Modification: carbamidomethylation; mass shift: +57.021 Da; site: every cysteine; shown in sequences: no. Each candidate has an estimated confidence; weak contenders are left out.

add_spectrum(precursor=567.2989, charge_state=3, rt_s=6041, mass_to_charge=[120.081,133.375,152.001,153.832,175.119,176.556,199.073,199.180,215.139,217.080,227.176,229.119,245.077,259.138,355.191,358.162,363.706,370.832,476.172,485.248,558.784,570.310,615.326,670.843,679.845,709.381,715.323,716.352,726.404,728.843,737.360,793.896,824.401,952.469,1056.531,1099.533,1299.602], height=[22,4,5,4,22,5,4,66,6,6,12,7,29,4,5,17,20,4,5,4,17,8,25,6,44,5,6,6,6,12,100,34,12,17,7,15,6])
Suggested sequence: IIDELFQDRFFTR
Conf.: confident
Modified residues: none
Elemental formula: C79H118N20O22
Theoretical neutral mass: 1698.8730 Da
Precursor error: +1.1 ppm
Share of listed intensity explained: 89%
Cleavages seen: 9 of 12
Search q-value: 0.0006
Protein: Clusterin (CLU, P10909)
Observed mass: 1698.875 Da
Peptide ends: one end was not made by the enzyme
Residues whose order the peaks leave open: Q7-D8, F10-T12
Identified fragments: [(120.081, "imm. F"), (175.119, "y1"), (199.180, "a2"), (217.080, "int DE-CO"), (227.176, "b2"), (229.119, "int ID"), (245.077, "int DE"), (259.138, "y2-NH3"), (355.191, "y5-NH3 2+"), (358.162, "int IDE"), (363.706, "y5 2+"), (485.248, "y7 2+"), (558.784, "y8 2+"), (570.310, "y4"), (615.326, "y9 2+"), (670.843, "y10-H2O 2+"), (679.845, "y10 2+"), (709.381, "y5-NH3"), (726.404, "y5"), (728.843, "y11-NH3 2+"), (737.360, "y11 2+"), (793.896, "y12 2+"), (824.401, "y6-NH3"), (952.469, "y7-NH3"), (1099.533, "y8-NH3")]

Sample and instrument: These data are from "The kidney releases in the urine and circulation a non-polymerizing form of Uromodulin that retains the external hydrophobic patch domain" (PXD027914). Sample: Homo sapiens. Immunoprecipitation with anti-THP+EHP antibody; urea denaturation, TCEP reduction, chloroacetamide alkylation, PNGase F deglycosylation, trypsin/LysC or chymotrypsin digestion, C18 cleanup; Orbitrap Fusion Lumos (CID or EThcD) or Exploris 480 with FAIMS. Digestion: trypsin. These are HCD spectra.